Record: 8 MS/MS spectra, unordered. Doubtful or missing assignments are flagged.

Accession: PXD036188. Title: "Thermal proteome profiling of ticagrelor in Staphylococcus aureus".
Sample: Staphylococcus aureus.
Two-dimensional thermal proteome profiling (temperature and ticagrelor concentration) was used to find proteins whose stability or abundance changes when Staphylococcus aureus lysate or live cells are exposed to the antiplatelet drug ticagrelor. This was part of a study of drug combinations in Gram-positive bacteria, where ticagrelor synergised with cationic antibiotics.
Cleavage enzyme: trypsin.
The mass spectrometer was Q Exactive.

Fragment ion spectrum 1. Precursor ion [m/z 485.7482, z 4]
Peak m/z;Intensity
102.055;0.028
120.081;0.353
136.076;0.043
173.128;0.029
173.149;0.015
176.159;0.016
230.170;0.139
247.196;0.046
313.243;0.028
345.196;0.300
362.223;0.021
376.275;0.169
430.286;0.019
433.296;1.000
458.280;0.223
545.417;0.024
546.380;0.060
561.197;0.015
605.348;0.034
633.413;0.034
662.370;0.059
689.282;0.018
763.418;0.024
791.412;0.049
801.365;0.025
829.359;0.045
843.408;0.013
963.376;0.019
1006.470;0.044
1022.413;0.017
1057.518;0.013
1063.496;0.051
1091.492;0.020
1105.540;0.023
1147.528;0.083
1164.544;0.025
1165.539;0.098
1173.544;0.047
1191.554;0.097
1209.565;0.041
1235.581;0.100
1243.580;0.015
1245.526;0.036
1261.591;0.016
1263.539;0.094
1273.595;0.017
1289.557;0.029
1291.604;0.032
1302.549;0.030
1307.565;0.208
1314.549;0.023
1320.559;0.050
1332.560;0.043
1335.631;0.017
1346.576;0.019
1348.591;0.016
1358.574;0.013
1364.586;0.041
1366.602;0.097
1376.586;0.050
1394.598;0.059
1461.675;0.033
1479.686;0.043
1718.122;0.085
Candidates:
1) (+229.16)-DIFGEVYTDSIGK(+229.16) with a calcium ion in place of two protons (+37.947 Da) (unlocalised)	0.90
Observed mass: 1938.964 Da
Fragment ions: {"376.275": "y1", "433.296": "y2", "546.380": "y3", "633.413": "y4", "1335.631": "y10", "345.196": "b1", "458.280": "b2", "605.348": "b3", "662.370": "b4", "791.412": "b5", "1307.565": "b9", "1394.598": "b10", "1261.591": "y9-NH3", "1289.557": "b9-H2O", "1376.586": "b10-H2O", "430.286": "a2", "763.418": "a5", "1366.602": "a10", "102.055": "imm E", "120.081": "imm F", "136.076": "imm Y", "230.170": "tag ion"}

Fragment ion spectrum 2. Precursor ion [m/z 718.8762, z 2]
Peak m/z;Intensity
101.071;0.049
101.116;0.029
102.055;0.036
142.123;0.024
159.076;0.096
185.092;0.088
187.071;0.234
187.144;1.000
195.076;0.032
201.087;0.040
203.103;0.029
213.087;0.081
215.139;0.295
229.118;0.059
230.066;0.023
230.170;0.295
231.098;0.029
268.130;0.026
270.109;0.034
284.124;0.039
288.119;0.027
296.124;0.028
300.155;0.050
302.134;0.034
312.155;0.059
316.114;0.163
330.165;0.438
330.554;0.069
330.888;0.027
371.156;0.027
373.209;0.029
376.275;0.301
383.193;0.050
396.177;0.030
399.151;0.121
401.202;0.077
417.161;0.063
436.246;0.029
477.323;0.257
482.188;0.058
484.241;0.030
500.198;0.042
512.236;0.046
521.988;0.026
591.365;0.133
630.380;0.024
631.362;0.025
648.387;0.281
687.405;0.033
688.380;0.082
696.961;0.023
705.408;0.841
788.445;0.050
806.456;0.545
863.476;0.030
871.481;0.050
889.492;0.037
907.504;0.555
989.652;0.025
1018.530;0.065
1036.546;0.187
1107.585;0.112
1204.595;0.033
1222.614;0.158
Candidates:
1) TIDAETTGGNTK(+229.16)	0.99
Bond coverage: 10 of 11
Observed mass: 1435.738 Da
Stretches of unproven order: T1-I2
Fragment ions: {"376.275": "y1", "477.323": "y2", "591.365": "y3", "648.387": "y4", "705.408": "y5", "806.456": "y6", "907.504": "y7", "1036.546": "y8", "1107.585": "y9", "1222.614": "y10", "215.139": "b2", "330.165": "b3", "401.202": "b4", "630.380": "y4-H2O", "631.362": "y4-NH3", "688.380": "y5-NH3", "788.445": "y6-H2O", "889.492": "y7-H2O", "1018.530": "y8-H2O", "1204.595": "y10-H2O", "312.155": "b3-H2O", "383.193": "b4-H2O", "512.236": "b5-H2O", "187.144": "a2", "373.209": "a4", "159.076": "internal TG", "185.092": "internal TT-H2O", "187.071": "internal DA", "201.087": "internal AE", "203.103": "internal TT", "213.087": "internal ET-H2O", "229.118": "internal ID", "231.098": "internal ET", "284.124": "internal AET-H2O", "300.155": "internal IDA", "302.134": "internal AET", "316.114": "internal DAE", "417.161": "internal DAET", "102.055": "imm E", "230.170": "tag ion"}

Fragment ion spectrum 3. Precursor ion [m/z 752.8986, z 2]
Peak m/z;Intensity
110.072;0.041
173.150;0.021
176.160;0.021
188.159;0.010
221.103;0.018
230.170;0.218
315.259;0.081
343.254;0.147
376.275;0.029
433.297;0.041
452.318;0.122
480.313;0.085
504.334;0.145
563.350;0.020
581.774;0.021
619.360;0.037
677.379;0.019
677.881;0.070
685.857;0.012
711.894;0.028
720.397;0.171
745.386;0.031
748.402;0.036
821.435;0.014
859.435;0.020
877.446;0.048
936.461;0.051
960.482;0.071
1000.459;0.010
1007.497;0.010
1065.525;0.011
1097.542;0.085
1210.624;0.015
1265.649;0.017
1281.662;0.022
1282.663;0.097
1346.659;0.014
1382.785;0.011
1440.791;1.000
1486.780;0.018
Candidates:
1) (+229.16)-LHM(+15.99)EEDAGK(+229.16) as its M+1 isotope	0.99
Bond coverage: 8 of 8
Observed mass: 1503.783 Da (M+1 peak)
Stretches of unproven order: none
Fragment ions: {"376.275": "y1", "433.297": "y2", "504.334": "y3", "619.360": "y4", "748.402": "y5", "877.446": "y6", "343.254": "b1", "480.313": "b2", "1000.459": "b6", "859.435": "y6-H2O", "960.482": "y7-CH4SO", "1097.542": "y8-CH4SO", "563.350": "b3-CH4SO", "821.435": "b5-CH4SO", "936.461": "b6-CH4SO", "1007.497": "b7-CH4SO", "315.259": "a1", "452.318": "a2", "720.397": "parent-CH4SO++", "110.072": "imm H", "230.170": "tag ion"}

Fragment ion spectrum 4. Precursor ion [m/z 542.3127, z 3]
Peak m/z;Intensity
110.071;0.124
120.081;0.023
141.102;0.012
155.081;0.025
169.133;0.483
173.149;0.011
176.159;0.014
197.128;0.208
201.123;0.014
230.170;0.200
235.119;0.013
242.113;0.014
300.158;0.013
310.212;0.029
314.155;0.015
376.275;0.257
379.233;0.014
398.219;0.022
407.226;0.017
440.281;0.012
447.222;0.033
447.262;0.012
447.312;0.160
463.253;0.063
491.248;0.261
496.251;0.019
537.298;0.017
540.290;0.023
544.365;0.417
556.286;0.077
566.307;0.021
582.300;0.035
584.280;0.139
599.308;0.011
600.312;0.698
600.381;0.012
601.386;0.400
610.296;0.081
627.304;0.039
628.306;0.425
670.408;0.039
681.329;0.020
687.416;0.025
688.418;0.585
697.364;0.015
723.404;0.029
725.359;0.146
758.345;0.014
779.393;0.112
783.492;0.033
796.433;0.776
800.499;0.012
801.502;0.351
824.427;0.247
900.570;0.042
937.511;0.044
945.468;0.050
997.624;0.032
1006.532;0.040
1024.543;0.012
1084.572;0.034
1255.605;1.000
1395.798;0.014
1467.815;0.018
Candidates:
1) (+229.16)-C(+57.02)THPVLSGPAK(+229.16)	0.99
Bond coverage: 9 of 10
Protein match: Ribose-phosphate pyrophosphokinase (prs, P65236)
Protein positions: 256-266
Protein's organism: Staphylococcus aureus
Observed mass: 1623.916 Da
Stretches of unproven order: C1-T2
Fragment ions: {"376.275": "y1", "447.312": "y2", "544.365": "y3", "601.386": "y4", "688.418": "y5", "801.502": "y6", "900.570": "y7", "997.624": "y8", "491.248": "b2", "628.306": "b3", "725.359": "b4", "824.427": "b5", "937.511": "b6", "1024.543": "b7", "670.408": "y5-H2O", "783.492": "y6-H2O", "610.296": "b3-H2O", "1006.532": "b7-H2O", "463.253": "a2", "600.312": "a3", "697.364": "a4", "796.433": "a5", "155.081": "internal GP", "169.133": "internal PV-CO", "197.128": "internal PV", "201.123": "internal LS", "235.119": "internal HP", "242.113": "internal SGP", "310.212": "internal PVL", "110.071": "imm H", "230.170": "tag ion"}

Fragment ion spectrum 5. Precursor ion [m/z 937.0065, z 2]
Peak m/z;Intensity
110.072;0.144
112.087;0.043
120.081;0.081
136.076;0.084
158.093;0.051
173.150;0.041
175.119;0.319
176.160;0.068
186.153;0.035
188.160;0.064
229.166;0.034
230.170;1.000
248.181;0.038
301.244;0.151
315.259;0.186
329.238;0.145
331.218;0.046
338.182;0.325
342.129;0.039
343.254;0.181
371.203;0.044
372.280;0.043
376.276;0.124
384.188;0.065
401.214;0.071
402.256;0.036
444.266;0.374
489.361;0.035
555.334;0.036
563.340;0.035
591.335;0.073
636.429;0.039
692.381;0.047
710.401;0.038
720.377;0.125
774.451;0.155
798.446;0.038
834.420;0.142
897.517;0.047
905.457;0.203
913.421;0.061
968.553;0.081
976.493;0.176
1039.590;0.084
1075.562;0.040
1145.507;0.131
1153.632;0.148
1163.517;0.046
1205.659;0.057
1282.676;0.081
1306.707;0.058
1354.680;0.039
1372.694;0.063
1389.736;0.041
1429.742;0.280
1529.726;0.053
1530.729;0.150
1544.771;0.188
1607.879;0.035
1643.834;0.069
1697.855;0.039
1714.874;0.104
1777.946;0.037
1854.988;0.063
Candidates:
1) (+229.16)-VDFENAAVD(-18.01)LSLNVR	0.70
2) (+229.16)-VDFENAAVDLS(-18.01)LNVR	0.15
The site of the modification is ambiguous.
Observed mass: 1871.998 Da
Fragment ions (first sequence): {"175.119": "y1", "798.446": "y7", "897.517": "y8", "968.553": "y9", "1039.590": "y10", "1153.632": "y11", "1282.676": "y12", "1429.742": "y13", "1544.771": "y14", "329.238": "b1", "444.266": "b2", "591.335": "b3", "720.377": "b4", "834.420": "b5", "905.457": "b6", "976.493": "b7", "1075.562": "b8", "1372.694": "b11", "158.093": "y1-NH3", "371.203": "y3-NH3", "1354.680": "b11-H2O", "301.244": "a1", "563.340": "a3", "692.381": "a4", "112.087": "imm R-NH3", "120.081": "imm F", "230.170": "tag ion"}

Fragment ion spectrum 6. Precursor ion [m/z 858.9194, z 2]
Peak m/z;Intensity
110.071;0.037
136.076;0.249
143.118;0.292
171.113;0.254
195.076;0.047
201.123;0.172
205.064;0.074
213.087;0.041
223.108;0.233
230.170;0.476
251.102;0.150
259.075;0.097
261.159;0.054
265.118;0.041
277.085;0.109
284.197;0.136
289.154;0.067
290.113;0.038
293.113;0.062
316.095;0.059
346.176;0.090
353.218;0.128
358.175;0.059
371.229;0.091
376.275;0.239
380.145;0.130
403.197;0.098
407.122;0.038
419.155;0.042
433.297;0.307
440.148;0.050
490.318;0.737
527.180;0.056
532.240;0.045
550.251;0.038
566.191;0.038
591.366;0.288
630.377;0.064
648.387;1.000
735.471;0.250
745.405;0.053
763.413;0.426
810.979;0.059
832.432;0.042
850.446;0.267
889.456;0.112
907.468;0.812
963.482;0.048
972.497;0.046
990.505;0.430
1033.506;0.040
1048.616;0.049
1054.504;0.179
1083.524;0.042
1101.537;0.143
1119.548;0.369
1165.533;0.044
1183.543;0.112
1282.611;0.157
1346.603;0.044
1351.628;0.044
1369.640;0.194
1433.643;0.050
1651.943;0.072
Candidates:
1) GIISYEM(+15.99)GSDGTGGK(+229.16)	0.99
Bond coverage: 13 of 14
Protein match: Beta-ketoacyl-[acyl-carrier-protein] synthase III (fabH, P68795)
Protein positions: 174-188
Protein's organism: Staphylococcus aureus
Observed mass: 1715.824 Da
Stretches of unproven order: G1-I2
Fragment ions: {"376.275": "y1", "433.297": "y2", "490.318": "y3", "591.366": "y4", "648.387": "y5", "763.413": "y6", "850.446": "y7", "907.468": "y8", "1054.504": "y9", "1183.543": "y10", "1346.603": "y11", "1433.643": "y12", "171.113": "b2", "284.197": "b3", "371.229": "b4", "630.377": "y5-H2O", "745.405": "y6-H2O", "832.432": "y7-H2O", "889.456": "y8-H2O", "990.505": "y9-CH4SO", "1119.548": "y10-CH4SO", "1165.533": "y10-H2O", "1282.611": "y11-CH4SO", "1369.640": "y12-CH4SO", "353.218": "b4-H2O", "143.118": "a2", "201.123": "internal IS", "205.064": "internal M(+15.99)G", "223.108": "internal SY-CO", "251.102": "internal SY", "259.075": "internal EM(+15.99)-H2O", "265.118": "internal YE-CO", "277.085": "internal EM(+15.99)", "293.113": "internal YE", "380.145": "internal SYE", "407.122": "internal M(+15.99)GSD", "440.148": "internal YEM(+15.99)", "527.180": "internal SYEM(+15.99)", "136.076": "imm Y", "230.170": "tag ion"}

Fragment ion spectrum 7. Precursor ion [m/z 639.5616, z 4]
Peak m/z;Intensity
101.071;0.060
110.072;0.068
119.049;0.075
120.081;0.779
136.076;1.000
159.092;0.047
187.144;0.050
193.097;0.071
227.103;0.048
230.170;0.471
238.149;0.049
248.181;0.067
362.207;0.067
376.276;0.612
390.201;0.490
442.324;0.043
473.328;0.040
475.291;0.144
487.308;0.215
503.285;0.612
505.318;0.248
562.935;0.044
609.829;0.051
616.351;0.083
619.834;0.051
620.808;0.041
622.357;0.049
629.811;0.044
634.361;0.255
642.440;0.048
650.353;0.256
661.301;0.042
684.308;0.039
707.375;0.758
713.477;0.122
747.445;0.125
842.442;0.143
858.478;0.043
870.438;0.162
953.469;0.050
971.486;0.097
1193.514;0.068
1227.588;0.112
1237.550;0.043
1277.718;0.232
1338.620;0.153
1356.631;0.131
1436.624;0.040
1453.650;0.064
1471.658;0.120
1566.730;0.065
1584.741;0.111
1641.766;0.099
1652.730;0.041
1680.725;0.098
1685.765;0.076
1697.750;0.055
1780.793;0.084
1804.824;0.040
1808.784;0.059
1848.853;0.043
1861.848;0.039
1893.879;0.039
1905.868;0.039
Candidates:
1) (+229.16)-C(+57.02)LFGYTLDEWQQIEEK(+229.16) + a calcium ion in place of two protons (+37.947 Da) (site open)	0.90
Observed mass: 2554.217 Da
Fragment ions: {"376.276": "y1", "505.318": "y2", "634.361": "y3", "747.445": "y4", "1356.631": "y8", "1471.658": "y9", "1584.741": "y10", "1848.853": "y12", "1905.868": "y13", "390.201": "b1", "503.285": "b2", "650.353": "b3", "707.375": "b4", "870.438": "b5", "971.486": "b6", "1680.725": "b11", "1808.784": "b12", "487.308": "y2-H2O", "616.351": "y3-H2O", "858.478": "y5-NH3", "1338.620": "y8-H2O", "1453.650": "y9-H2O", "1566.730": "y10-H2O", "953.469": "b6-H2O", "362.207": "a1", "475.291": "a2", "622.357": "a3", "842.442": "a5", "1652.730": "a11", "1780.793": "a12", "101.071": "imm Q", "120.081": "imm F", "136.076": "imm Y", "159.092": "imm W", "230.170": "tag ion"}

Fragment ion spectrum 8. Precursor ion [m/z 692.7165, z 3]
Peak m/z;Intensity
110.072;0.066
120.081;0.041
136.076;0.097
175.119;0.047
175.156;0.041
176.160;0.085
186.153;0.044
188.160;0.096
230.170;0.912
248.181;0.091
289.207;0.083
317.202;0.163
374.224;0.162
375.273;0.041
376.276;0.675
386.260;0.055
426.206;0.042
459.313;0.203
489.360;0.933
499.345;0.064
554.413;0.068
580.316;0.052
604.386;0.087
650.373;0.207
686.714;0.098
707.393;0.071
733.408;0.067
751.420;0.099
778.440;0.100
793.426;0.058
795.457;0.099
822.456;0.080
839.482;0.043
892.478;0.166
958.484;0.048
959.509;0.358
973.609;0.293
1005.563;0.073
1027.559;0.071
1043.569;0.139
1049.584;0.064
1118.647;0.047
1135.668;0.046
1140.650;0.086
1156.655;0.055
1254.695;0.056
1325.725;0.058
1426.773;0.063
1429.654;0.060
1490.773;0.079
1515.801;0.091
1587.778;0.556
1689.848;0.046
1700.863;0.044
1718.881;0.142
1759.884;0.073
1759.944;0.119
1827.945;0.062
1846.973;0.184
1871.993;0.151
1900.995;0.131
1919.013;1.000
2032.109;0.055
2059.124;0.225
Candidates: no reliable match
Observed mass: 2075.128 Da